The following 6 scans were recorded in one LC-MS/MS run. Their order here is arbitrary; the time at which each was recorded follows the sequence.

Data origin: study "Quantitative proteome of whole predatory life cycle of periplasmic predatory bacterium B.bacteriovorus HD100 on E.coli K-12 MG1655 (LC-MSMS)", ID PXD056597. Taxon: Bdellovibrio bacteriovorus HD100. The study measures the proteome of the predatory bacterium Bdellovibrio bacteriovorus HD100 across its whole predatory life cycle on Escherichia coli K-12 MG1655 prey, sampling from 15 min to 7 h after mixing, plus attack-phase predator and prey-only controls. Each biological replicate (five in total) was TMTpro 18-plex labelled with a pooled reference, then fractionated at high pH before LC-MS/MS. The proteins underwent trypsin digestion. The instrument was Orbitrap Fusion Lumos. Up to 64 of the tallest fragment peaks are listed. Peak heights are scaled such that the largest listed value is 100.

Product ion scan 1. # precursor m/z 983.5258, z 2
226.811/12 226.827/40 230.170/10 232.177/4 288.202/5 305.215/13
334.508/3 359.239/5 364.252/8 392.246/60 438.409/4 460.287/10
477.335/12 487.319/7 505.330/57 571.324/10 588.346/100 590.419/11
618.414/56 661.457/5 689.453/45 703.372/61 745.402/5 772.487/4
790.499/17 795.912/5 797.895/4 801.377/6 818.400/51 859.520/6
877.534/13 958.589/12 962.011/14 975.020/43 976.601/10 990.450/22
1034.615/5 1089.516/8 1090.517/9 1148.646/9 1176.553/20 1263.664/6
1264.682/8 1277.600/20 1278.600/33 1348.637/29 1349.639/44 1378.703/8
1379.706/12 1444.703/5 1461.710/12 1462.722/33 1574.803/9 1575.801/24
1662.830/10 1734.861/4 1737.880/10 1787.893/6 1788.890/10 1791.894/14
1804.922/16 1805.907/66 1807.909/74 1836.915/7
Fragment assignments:
ion	m/z
y_2 +LR	288.202
y_3 +A	359.239
y_4 +T	460.287
y_5 +Q	588.346
y_6 +D	703.372
y_7 +D	818.400
y_9 +GD	990.450
y_10 +V	1089.516
y_11 +S	1176.553
y_12 +T	1277.600
y_13 +A	1348.637
y_14 +L	1461.710
y_15 +L	1574.803
b_1 +[+304.2071]-S	392.246
b_2 +L	505.330
b_3 +L	618.414
b_4 +A	689.453
b_5 +T	790.499
b_6 +S	877.534
b_7 +V	976.601
b_9 +GD	1148.646
b_10 +D	1263.664
b_11 +D	1378.703
y_5-NH3	571.324
y_7-NH3	801.377
y_14-NH3	1444.703
b_2-H2O	487.319
b_5-H2O	772.487
b_6-H2O	859.520
b_7-H2O	958.589
a_1	364.252
a_2	477.335
a_3	590.419
a_4	661.457
cleaved tag	305.215
y_10 isotope	1090.517
y_13 isotope	1349.639
b_11 isotope	1379.706
Peptide: [+304.2071]-SLLATSVGDDDQTALR
Confidence: confident
Elution time: 66.1 minutes

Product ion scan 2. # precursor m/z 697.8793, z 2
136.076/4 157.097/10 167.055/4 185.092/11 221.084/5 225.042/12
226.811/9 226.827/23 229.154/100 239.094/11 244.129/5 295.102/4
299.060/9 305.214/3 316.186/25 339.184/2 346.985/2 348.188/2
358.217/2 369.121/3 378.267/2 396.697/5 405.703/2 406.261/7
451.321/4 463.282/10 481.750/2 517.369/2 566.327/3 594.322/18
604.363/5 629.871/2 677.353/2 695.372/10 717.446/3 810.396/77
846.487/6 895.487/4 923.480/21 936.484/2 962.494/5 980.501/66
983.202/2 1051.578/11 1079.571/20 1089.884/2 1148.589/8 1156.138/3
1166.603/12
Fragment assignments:
ion	m/z
y_2 +PL	229.154
y_3 +S	316.186
b_1 +[+304.2071]-T	406.261
b_2 +G	463.282
b_3 +M	594.322
b_4 +T	695.372
b_5 +D	810.396
b_6 +L	923.480
b_7 +G	980.501
b_8 +V	1079.571
b_9 +S	1166.603
b_4-H2O	677.353
b_7-H2O	962.494
b_9-H2O	1148.589
a_1	378.267
a_3	566.327
a_6	895.487
a_8	1051.578
internal-GV	157.097
internal-SP	185.092
internal-GVS	244.129
cleaved tag	305.214
Peptide: [+304.2071]-TGMTDLGVSPL
Confidence: confident
Elution time: 79.6 minutes

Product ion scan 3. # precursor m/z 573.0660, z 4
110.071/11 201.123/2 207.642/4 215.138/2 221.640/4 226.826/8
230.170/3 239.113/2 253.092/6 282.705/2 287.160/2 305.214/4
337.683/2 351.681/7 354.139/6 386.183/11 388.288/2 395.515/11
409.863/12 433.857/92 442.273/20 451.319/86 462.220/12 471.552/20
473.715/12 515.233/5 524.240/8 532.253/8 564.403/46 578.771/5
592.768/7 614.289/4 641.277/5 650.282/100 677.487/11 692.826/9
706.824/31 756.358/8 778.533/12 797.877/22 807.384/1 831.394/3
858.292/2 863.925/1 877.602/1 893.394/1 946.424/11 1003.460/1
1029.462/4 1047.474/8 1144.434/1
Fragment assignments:
ion	m/z
y_1 +K[+304.2071]	451.319
y_2 +I	564.403
y_2 2+	282.705
y_3 +L	677.487
y_4 +T	778.533
y_5 +V	877.602
b_1 +[+304.2071]-H	442.273
b_1 2+	221.640
b_2 2+ +M	287.160
b_3 2+ +E	351.681
b_4 +E	831.394
b_5 +D	946.424
b_5 2+	473.715
b_6 +T	1047.474
b_6 2+	524.240
b_7 2+ +H	592.768
b_7 3+	395.515
b_8 2+ +D	650.282
b_8 3+	433.857
b_9 2+ +L	706.824
b_9 3+	471.552
b_10 2+ +V	756.358
b_6-H2O	1029.462
b_6-H2O 2+	515.233
b_8-H2O 2+	641.277
b_11-H2O 2+	797.877
internal-VT	201.123
internal-TL	215.138
internal-TH	239.113
internal-HD	253.092
internal-DTH	354.139
imm. H	110.071
cleaved tag	305.214
Peptide: [+304.2071]-HMEEDTHDLVTLIK[+304.2071]
Confidence: confident
Elution time: 70.1 minutes

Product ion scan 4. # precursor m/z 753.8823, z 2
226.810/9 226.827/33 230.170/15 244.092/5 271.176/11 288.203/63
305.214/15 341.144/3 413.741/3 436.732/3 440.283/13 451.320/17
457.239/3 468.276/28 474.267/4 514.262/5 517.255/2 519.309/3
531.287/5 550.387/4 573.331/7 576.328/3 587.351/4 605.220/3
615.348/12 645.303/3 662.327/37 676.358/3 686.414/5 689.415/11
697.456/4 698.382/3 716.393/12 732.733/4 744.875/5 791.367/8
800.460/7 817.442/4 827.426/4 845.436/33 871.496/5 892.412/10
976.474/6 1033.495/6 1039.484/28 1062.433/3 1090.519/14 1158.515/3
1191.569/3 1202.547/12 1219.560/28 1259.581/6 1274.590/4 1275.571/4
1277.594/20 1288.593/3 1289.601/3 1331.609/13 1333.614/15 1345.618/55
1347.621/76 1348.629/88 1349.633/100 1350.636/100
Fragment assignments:
ion	m/z
y_2 +IR	288.203
y_4 +GE	474.267
y_5 +G	531.287
y_6 +M	662.327
y_7 +E	791.367
y_8 +T	892.412
y_9 +F	1039.484
b_1 +[+304.2071]-Y	468.276
b_2 +F	615.348
b_3 +T	716.393
b_4 +E	845.436
b_5 +M	976.474
b_6 +G	1033.495
b_7 +G	1090.519
b_8 +E	1219.560
y_2-NH3	271.176
y_4-NH3	457.239
y_5-NH3	514.262
y_6-NH3	645.303
b_3-H2O	698.382
b_4-H2O	827.426
a_1	440.283
a_2	587.351
a_4	817.442
a_8	1191.569
prec-H2O 2+	744.875
internal-GGE	244.092
cleaved tag	305.214
Peptide: [+304.2071]-YFTEMGGEIR
Confidence: confident
Elution time: 67.5 minutes

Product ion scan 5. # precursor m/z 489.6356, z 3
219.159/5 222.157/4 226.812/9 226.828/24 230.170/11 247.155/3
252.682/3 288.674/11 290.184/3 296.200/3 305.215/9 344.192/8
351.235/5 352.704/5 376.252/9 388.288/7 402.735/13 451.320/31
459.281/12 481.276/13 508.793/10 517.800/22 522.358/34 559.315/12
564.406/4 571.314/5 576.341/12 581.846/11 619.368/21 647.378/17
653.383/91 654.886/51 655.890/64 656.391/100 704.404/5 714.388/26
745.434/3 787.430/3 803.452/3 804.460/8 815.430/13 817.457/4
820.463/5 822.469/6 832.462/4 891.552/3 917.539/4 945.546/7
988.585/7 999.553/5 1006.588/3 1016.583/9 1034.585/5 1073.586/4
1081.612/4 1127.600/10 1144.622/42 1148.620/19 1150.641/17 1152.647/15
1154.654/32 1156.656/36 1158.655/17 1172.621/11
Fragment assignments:
ion	m/z
y_1 +K[+304.2071]	451.320
y_2 +A	522.358
y_5 +QQL	891.552
y_6 +D	1006.588
b_2 +[+304.2071]-RD	576.341
b_2 2+	288.674
b_3 +Q	704.404
b_3 2+	352.704
b_4 +Q	832.462
b_5 +L	945.546
b_6 +A	1016.583
b_6 2+	508.793
y_6-H2O	988.585
b_2-NH3	559.315
b_3-NH3 2+	344.192
b_4-NH3	815.430
b_6-NH3	999.553
a_4	804.460
cleaved tag	305.215
Peptide: [+304.2071]-RDQQLAK[+304.2071]
Confidence: confident
Elution time: 35.2 minutes

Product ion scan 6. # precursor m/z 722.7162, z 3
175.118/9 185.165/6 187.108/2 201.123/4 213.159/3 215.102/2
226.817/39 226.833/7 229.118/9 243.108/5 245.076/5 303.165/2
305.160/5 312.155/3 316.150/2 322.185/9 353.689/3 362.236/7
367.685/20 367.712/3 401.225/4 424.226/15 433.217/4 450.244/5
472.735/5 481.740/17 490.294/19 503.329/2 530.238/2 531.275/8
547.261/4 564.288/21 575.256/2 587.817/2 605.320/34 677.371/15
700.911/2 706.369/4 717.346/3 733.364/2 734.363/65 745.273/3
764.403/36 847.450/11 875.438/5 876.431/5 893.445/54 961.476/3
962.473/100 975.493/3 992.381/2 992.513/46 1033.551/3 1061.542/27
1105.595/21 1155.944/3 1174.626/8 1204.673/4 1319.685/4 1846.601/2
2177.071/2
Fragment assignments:
ion	m/z
y_1 +R	175.118
y_2 +F	322.185
y_3 +Q	450.244
y_4 +N	564.288
y_5 +I	677.371
y_6 +S	764.403
y_7 +E	893.445
y_8 +V	992.513
y_9 +L	1105.595
y_10 +V	1204.673
y_11 +D	1319.685
b_1 +[+304.2071]-G	362.236
b_2 +Q	490.294
b_3 +D	605.320
b_4 +E	734.363
b_5 +L	847.450
b_6 +D	962.473
b_7 +V	1061.542
b_8 +L	1174.626
y_2-NH3	305.160
y_3-NH3	433.217
y_4-NH3	547.261
y_7-H2O	875.438
y_8-NH3	975.493
a_4	706.369
a_7	1033.551
internal-VL-CO	185.165
internal-DV-CO	187.108
internal-SI	201.123
internal-VL	213.159
internal-DV	215.102
internal-LD	229.118
internal-NQ	243.108
internal-DE	245.076
internal-VES	316.150
Peptide: [+304.2071]-GQDELDVLVESINQFR
Confidence: confident
Elution time: 91.9 minutes